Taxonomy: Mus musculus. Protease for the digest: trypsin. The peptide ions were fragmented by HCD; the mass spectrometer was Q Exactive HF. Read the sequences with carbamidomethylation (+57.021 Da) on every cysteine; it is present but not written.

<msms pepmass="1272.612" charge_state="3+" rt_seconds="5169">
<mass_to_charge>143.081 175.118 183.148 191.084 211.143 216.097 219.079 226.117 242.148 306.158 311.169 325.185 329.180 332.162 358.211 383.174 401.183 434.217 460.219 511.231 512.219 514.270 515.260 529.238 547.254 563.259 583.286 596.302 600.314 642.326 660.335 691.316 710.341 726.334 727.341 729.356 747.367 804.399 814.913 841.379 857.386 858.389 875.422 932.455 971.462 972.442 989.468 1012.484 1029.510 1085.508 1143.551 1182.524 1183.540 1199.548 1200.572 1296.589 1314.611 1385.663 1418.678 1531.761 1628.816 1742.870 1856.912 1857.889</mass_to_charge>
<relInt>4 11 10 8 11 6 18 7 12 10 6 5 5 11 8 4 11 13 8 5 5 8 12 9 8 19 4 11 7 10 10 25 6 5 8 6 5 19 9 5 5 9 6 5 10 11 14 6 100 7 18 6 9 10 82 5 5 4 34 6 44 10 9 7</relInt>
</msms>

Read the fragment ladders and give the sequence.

Taking the precursor at m/z 1272.612 with its charge of 3+, we get a neutral mass of 3814.814 Da.

From a start of water plus a proton (19.018), the y ions read from the C-terminal end:
y1 175.118: +156.100 = R
y2 306.158: +131.040 = M
y3 434.217: +128.059 = Q
y4 563.259: +129.042 = E
y5 691.316: +128.057 = Q
y6 804.399: +113.083 = L/I
y7 932.455: +128.056 = Q
y8 1029.510: +97.055 = P
y9 1143.551: +114.041 = N
y10 1200.572: +57.021 = G
y12 1418.678: +218.106 = possibly A + F
y13 1531.761: +113.083 = L/I
y14 1628.816: +97.055 = P
y15 1742.870: +114.054 = N
y16 1856.912: +114.042 = N
Final y -> MH+: 1958.91 = a gap of unknown composition

b ions: N-terminus first, starting mass one proton (1.007):
b2 219.079: +218.072 = possibly A + M(+15.99), or M + S
b3 332.162: +113.083 = L/I
b4 460.219: +128.057 = Q
b5 547.254: +87.035 = S
b6 660.335: +113.081 = L/I
b7 747.367: +87.032 = S
b8 875.422: +128.055 = Q
b9 989.468: +114.046 = N
b? 1385.663: +396.195 = a gap of unknown composition

b 1385.663 plus y 1856.912 differs from the neutral mass plus two protons by 574.25 = a gap of unknown composition

That gives <218.072>LQSLSQN<396.195><574.25>NNPL<218.106>GNPQLQEQMR; these steps do not settle the rest. Any L could be I.

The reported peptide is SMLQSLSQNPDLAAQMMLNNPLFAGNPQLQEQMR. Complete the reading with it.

The gap of 218.072 is SM, calculated 218.073.
The gap of 396.195 is PDLA, calculated 396.201.
The gap of 574.25 is AQMML, calculated 574.261.
The gap of 218.106 is FA, calculated 218.106.
Peptide mass: 3814.826 Da (calculated).

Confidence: 0.99
Assignments:
- 143.08: internal-AA
- 175.12: y1
- 183.15: internal-PL-CO
- 191.08: a2
- 211.14: internal-PL
- 216.10: internal-QS
- 219.08: b2
- 226.12: internal-PQ
- 242.15: internal-LQ
- 306.16: y2
- 311.17: internal-LQS-H2O
- 325.19: internal-NPL
- 329.18: internal-LQS
- 332.16: b3
- 358.21: internal-PLF
- 434.22: y3
- 460.22: b4
- 515.26: y8(2+)
- 529.24: b5-H2O
- 547.25: b5
- 563.26: y4
- 596.30: internal-PQLQE
- 600.31: internal-PLFAGN
- 642.33: b6-H2O
- 660.34: b6
- 691.32: y5
- 729.36: b7-H2O
- 747.37: b7
- 804.40: y6
- 814.91: y14(2+)
- 875.42: b8
- 932.46: y7
- 971.46: b9-H2O
- 972.44: b9-NH3
- 989.47: b9
- 1012.48: y8-NH3
- 1029.51: y8
- 1143.55: y9
- 1183.54: b11-H2O
- 1200.57: y10
- 1385.66: b13
- 1418.68: y12
- 1531.76: y13
- 1628.82: y14
- 1742.87: y15
- 1856.91: y16